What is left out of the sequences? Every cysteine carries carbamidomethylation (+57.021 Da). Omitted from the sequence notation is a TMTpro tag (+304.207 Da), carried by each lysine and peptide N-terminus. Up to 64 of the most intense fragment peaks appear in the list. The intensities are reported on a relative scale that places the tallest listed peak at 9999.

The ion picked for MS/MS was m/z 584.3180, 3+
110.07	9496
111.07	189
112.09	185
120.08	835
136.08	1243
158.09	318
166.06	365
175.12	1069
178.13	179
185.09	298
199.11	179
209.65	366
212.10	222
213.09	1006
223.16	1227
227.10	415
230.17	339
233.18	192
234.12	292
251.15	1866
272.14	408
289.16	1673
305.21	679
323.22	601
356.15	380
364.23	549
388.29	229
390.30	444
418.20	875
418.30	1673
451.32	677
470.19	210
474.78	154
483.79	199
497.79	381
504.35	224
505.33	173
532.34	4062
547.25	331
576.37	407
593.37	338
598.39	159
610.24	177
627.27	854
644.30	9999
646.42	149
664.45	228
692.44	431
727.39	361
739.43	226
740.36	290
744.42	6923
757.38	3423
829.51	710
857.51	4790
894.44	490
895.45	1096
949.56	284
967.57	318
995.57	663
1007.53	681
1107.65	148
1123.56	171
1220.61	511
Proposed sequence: LNPDLHLPEENR 0.99
Mods: only the fixed ones
Precursor error: -0.7 ppm
Share of listed intensity explained: 84%
Bond coverage: 10 of 11
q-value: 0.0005
Taxon: Python bivittatus
Residues whose order the peaks leave open: P3-D4
What each peak is:
- immonium H, 110.07
- immonium R-NH3, 112.09
- y1-NH3, 158.09
- y1, 175.12
- internal-PD-CO, 185.09
- internal-PE-CO, 199.11
- internal-NP, 212.10
- internal-PD, 213.09
- internal-LH-CO, 223.16
- internal-PE, 227.10
- internal-LH, 251.15
- y2-NH3, 272.14
- y2, 289.16
- tag ion, 305.21
- internal-PEE, 356.15
- internal-LHL, 364.23
- a1, 390.30
- y3, 418.20
- b1, 418.30
- internal-PEEN, 470.19
- b6++, 497.79
- a2, 504.35
- b2, 532.34
- y4, 547.25
- y5-NH3, 627.27
- y5, 644.30
- b4-NH3, 727.39
- y6-NH3, 740.36
- b4, 744.42
- y6, 757.38
- a5, 829.51
- b5, 857.51
- y7, 894.44
- y8, 1007.53
- b7, 1107.65

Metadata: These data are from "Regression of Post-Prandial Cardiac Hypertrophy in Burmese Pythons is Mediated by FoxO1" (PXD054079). Species: Python bivittatus. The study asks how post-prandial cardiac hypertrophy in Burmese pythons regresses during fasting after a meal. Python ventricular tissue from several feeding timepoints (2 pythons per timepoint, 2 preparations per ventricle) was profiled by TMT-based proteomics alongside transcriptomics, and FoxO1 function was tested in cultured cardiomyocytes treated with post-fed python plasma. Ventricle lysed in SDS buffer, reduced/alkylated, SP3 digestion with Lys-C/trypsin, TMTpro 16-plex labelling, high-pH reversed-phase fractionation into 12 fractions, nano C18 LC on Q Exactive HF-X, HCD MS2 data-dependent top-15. Recorded for this sample: material: heart ventricle tissue; mixed: pooled feeding timepoints (TMT multiplex). Proteolysis: trypsin. For these measurements the instrument was Q Exactive HF-X. Fragment peaks have been charge-reduced to 1+ wherever their charge could be determined.